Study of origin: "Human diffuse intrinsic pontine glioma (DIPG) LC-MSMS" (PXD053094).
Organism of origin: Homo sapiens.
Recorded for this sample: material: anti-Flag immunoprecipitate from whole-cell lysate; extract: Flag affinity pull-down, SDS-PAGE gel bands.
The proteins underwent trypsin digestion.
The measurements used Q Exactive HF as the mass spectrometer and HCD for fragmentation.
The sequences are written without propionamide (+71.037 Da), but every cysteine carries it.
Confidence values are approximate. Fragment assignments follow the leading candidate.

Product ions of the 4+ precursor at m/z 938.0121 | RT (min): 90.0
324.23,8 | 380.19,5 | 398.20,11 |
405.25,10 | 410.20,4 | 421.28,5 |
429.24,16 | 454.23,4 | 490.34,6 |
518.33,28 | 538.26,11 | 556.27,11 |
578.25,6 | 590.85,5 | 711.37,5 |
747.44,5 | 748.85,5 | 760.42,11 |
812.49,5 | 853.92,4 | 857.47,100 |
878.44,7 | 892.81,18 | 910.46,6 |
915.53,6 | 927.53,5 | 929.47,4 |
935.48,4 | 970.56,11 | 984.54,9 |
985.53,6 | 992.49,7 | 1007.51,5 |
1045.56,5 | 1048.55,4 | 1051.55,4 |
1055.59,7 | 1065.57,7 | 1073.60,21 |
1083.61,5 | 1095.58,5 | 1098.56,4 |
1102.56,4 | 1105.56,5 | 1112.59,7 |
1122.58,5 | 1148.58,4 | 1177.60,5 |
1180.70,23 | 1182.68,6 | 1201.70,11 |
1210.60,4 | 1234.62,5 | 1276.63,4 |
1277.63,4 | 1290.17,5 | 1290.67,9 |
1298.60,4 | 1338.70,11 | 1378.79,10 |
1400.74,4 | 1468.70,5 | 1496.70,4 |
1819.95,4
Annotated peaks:
- 760.42: y8
- 857.47: y9 +P
- 429.24: y9++
- 970.56: y10 +L
- 1180.70: y12 +PL
- 590.85: y12++
- 1378.79: y14 +PT
- 1290.17: y28++
- 1338.70: y29++ +P
- 556.27: b6
- 1073.60: b11
- 410.20: b5-H2O
- 538.26: b6-H2O
- 1055.59: b11-H2O
- 324.23: int(PLL)
- 398.20: int(PATQ)
- 405.25: int(PPPL)
- 421.28: int(PPLL)
- 454.23: int(PPSAT)
- 518.33: int(PPPLL)
- 1290.67: y28++ iso1
What it could be:
  ASPATQPPPLLPPSATGPDATVGGPAPTPLLPPSATASVK with a sodium ion in place of a proton (+21.982 Da); the site is not settled, 0.40
Measured neutral mass: 3748.019 Da